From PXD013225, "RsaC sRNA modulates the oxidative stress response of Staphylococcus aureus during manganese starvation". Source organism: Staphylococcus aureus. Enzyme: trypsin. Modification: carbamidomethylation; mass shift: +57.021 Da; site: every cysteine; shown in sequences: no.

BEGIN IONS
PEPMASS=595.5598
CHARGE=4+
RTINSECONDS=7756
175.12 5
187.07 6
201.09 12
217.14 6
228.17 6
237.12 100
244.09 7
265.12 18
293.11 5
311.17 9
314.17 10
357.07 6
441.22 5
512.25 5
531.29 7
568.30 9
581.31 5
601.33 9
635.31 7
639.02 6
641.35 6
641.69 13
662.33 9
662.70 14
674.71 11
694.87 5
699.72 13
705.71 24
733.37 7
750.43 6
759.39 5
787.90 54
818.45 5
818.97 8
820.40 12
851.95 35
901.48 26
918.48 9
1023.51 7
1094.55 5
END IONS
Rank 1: TYEAIVKGENISRPSVPESFR (prob. 90%)
Mods: none
Theoretical neutral mass: 2378.2230 Da
Explained intensity: 74%
Source protein: DNA-directed RNA polymerase subunit beta (rpoB, Q932F8)
Position in protein: 1109-1129
Interpreted peaks:
  175.12 y1
  187.07 internal-GE
  201.09 internal-EA
  228.17 internal-VK
  237.12 a2
  244.09 internal-EN
  265.12 b2
  293.11 internal-YE
  314.17 internal-EAI
  568.30 y15³⁺
  581.31 y10²⁺
  601.33 y16³⁺
  635.31 y5
  639.02 y17³⁺
  662.70 y18³⁺
  694.87 y12²⁺
  705.71 y19³⁺
  759.39 y13²⁺
  787.90 y14²⁺
  851.95 y15²⁺
  901.48 y16²⁺
  918.48 y8
  1094.55 b20-NH3²⁺